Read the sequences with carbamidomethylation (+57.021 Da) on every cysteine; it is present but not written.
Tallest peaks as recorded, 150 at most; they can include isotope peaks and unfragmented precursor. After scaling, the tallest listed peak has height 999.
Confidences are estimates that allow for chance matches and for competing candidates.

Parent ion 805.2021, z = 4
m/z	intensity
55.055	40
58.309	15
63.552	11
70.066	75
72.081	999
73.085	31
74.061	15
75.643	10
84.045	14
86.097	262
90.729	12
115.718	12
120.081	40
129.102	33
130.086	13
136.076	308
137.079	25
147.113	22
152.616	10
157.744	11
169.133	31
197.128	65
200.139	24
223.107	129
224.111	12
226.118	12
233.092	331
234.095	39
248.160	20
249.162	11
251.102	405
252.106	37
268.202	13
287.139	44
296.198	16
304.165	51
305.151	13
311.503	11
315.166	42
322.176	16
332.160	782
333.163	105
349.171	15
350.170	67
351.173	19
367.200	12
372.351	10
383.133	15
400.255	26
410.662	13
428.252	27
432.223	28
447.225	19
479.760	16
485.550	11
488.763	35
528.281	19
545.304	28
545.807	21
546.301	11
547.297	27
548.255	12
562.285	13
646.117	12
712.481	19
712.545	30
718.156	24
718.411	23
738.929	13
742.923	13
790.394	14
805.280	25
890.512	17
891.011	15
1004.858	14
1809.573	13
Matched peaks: 147.113 [y1+ +K], 74.061 [y1++], 349.171 [y3+ +SD], 890.512 [y17++], 251.102 [b2+ +YS], 350.170 [b3+ +V], 447.225 [b4+ +P], 129.102 [y1-H2O+], 130.086 [y1-NH3+], 233.092 [b2-H2O+], 332.160 [b3-H2O+], 528.281 [b5-H2O+], 223.107 [a2+], 322.176 [a3+], 169.133 [int VP-CO], 197.128 [int VP], 200.139 [int AK], 296.198 [int VPV], 547.297 [int PVVGGH], 70.066 [immonium P], 72.081 [immonium V], 84.045 [immonium E-H2O], 86.097 [immonium L/I], 136.076 [immonium Y], 73.085 [immonium V isotope], 137.079 [immonium Y isotope], 224.111 [a2+ isotope], 234.095 [b2-H2O+ isotope], 252.106 [b2+ isotope], 333.163 [b3-H2O+ isotope], 351.173 [b3+ isotope], 891.011 [y17++ isotope]
Assignment: YSVPVVGGHSGATILPLLSQAKPAIAEVLSDK 60% / another sequence or form 40%
Precursor neutral mass: 3216.779 Da

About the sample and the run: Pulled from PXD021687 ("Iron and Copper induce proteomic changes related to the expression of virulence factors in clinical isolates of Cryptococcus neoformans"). Sample species: Cryptococcus neoformans VNI. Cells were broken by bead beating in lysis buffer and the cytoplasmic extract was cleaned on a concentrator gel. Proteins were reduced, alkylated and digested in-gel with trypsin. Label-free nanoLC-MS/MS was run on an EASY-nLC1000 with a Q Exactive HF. The sample: strain: clinical isolate 2807 (VNI); material: cytoplasmic protein extract of yeast cells; medium: minimal medium. Digested with trypsin. The experiment used Q Exactive HF as its mass spectrometer.